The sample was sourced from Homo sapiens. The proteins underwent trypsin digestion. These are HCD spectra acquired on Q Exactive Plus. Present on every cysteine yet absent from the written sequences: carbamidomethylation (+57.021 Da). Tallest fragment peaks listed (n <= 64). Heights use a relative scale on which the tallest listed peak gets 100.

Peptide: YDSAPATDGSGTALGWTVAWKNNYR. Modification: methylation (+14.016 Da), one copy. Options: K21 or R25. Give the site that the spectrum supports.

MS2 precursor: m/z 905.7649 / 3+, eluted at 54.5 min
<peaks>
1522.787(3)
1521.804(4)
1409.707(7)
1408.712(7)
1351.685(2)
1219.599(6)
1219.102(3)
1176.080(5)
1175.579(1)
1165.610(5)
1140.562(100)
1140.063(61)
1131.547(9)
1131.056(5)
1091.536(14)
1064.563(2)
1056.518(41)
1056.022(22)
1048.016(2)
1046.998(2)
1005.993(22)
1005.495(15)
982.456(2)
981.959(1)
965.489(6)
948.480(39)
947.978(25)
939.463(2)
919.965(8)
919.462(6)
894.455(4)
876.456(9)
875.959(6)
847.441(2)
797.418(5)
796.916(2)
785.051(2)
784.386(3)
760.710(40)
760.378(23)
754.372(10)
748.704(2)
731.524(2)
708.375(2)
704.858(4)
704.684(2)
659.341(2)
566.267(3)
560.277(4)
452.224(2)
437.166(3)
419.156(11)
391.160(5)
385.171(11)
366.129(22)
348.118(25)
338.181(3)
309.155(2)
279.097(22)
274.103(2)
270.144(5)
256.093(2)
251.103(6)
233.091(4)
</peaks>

The modification resides on K21; written in full, YDSAPATDGSGTALGWTVAWK[Methyl]NNYR. A fit to y(2) at 338.181, y(3) at 452.224 and y(4) at 566.267 is obtained with K21 and not with R25.

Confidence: fairly high, 90%
Peaks accounted for:
a(2)	251.10
internal-DSA-18	256.09
internal-PAT	270.14
internal-DSA	274.10
b(2)	279.10
y(2)	338.18
b(3)-18	348.12
b(3)	366.13
internal-PATD	385.17
b(4)-18	419.16
b(4)	437.17
y(3)	452.22
y(4)	566.27
y(11)^2	704.86
y(5)	708.38
y(13)^2	796.92
y(14)^2	847.44
y(15)^2	875.96
y(15)^2 M+1	876.46
y(6)	894.46
y(16)^2	919.46
y(16)^2 M+1	919.97
y(17)-17^2	939.46
y(17)^2	947.98
y(17)^2 M+1	948.48
y(7)	965.49
y(18)^2	1005.50
y(18)^2 M+1	1005.99
y(19)-18^2	1047.00
y(19)^2	1056.02
y(19)^2 M+1	1056.52
y(8)	1064.56
y(20)^2	1091.54
y(21)-18^2	1131.06
y(21)-17^2	1131.55
y(21)^2	1140.06
y(21)^2 M+1	1140.56
y(9)	1165.61
y(22)^2	1175.58
y(23)^2	1219.10
y(23)^2 M+1	1219.60
y(10)	1351.69
y(11)	1408.71
y(11) M+1	1409.71
y(12)	1521.80